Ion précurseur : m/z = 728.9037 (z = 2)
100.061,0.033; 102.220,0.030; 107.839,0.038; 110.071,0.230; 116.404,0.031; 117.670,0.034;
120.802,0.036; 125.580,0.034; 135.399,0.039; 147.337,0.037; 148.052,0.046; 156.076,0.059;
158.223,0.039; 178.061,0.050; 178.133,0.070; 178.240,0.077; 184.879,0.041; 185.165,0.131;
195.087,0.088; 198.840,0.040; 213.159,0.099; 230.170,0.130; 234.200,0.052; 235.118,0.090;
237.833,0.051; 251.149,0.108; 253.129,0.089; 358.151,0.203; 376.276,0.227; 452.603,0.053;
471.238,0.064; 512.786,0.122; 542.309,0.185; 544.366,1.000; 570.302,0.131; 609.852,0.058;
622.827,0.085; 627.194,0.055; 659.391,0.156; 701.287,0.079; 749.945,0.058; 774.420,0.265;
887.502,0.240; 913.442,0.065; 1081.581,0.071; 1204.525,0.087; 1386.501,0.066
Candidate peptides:
- IVYGHLDDPAK[+229.1629]: 0.99
Molecular formula: C64[13C]4H106N15[15N]O19
Calculated mass: 1455.7925 Da
Error: +0.3 ppm
Share of listed intensity explained: 71%
Backbone bonds with an ion: 8 of 10
Protein: Aconitate hydratase, mitochondrial (ACO2, A0ABI8ADN6)
Observed mass: 1455.793 Da
Residues whose order the peaks leave open: I1-V2, P9-A10
Annotation: 110.071 imm H | 185.165 a2 | 195.087 int. GH | 213.159 b2 | 230.170 cleaved tag | 251.149 int. HL | 358.151 int. YGH | 376.276 y1 | 471.238 int. YGHL | 512.786 y7^2+ | 542.309 a5 | 544.366 y3 | 570.302 b5 | 622.827 y9^2+ | 659.391 y4 | 774.420 y5 | 887.502 y6 | 913.442 b8 | 1081.581 y8

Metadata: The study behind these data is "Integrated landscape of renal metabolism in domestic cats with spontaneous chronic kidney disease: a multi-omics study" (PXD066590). The sample was sourced from Felis catus. Sample conditions: material: kidney medulla. Proteins were subjected to digestion with trypsin. These spectra were measured on Orbitrap Fusion Lumos.